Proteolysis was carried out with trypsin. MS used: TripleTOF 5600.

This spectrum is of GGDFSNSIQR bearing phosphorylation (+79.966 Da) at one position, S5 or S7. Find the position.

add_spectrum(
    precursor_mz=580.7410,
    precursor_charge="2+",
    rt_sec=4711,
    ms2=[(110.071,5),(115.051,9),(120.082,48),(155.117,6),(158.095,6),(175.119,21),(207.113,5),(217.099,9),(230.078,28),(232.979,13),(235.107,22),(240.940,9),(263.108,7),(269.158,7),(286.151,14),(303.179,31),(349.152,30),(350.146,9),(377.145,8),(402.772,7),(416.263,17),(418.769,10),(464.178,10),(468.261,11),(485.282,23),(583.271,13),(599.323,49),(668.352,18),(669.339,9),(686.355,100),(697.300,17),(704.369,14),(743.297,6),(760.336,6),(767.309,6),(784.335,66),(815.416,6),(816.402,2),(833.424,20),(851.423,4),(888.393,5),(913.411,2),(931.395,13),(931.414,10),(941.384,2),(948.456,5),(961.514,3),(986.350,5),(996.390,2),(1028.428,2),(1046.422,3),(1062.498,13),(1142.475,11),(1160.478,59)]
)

Localization to S7 is in line with y5(2+) at 349.152, y4 at 583.271 and y5 at 697.300; localization to S5 is not. GGDFSNS(+79.97)IQR, with S7 as the site.

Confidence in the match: confident
Marked peaks: 686.355 -> y6-H3PO4, 784.335 -> y6, 1160.478 -> precursor, 599.323 -> y5-H3PO4, 120.082 -> immonium F, 303.179 -> y2, 349.152 -> y5(2+), 230.078 -> b3, 485.282 -> y4-H3PO4, 235.107 -> int. FS, 175.119 -> y1, 833.424 -> y7-H3PO4, 697.300 -> y5, 416.263 -> y3, 286.151 -> y2-NH3, 583.271 -> y4, 931.395 -> y7, 464.178 -> b5, 115.051 -> b2, 217.099 -> int. FS-H2O, 377.145 -> b4, 760.336 -> b8-H3PO4, 158.095 -> y1-NH3, 767.309 -> y6-NH3, 888.393 -> b9-H3PO4, 207.113 -> int. FS-CO, 948.456 -> y8-H3PO4, 986.350 -> b9, 1046.422 -> y8, 1028.428 -> y8-H2O